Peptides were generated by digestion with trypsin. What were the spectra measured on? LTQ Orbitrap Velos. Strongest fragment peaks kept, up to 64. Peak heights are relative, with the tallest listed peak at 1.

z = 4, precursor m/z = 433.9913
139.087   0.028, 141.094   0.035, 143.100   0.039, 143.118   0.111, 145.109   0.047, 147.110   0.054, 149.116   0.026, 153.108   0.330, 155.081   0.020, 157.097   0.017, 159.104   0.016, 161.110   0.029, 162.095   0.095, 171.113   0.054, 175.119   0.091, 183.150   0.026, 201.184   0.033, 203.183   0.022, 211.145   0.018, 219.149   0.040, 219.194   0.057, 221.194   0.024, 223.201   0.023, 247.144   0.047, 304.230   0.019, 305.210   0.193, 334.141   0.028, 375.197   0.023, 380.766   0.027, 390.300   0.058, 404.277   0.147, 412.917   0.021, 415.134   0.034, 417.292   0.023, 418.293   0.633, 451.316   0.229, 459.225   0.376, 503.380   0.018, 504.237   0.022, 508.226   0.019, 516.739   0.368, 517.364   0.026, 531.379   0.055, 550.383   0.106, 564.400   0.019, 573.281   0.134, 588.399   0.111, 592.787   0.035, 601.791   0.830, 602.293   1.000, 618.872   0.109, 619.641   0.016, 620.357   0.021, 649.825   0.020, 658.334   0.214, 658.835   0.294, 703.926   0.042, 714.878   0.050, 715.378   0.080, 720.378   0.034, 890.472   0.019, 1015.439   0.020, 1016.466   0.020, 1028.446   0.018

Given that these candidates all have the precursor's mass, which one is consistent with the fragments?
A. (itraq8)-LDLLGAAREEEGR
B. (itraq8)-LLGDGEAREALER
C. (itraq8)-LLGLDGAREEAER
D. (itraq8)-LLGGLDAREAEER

C, namely (itraq8)-LLGLDGAREEAER. Matched b and y ions stand at 4 for A, 7 for B, 11 for C and 8 for D.

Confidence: confident, 99%
Peak identities: 175.119 y1, 375.197 y3, 504.237 y4, 459.225 y8^2, 516.739 y9^2, 573.281 y10^2, 601.791 y11^2, 658.334 y12^2, 418.293 b1, 531.379 b2, 588.399 b3, 1015.439 y9-NH3, 508.226 y9-NH3^2, 592.787 y11-H2O^2, 649.825 y12-NH3^2, 390.300 a1, 503.380 a2, 143.118 int. LG-CO, 171.113 int. LG, 305.210 tag ion, 602.293 y11^2 iso1, 658.835 y12^2 iso1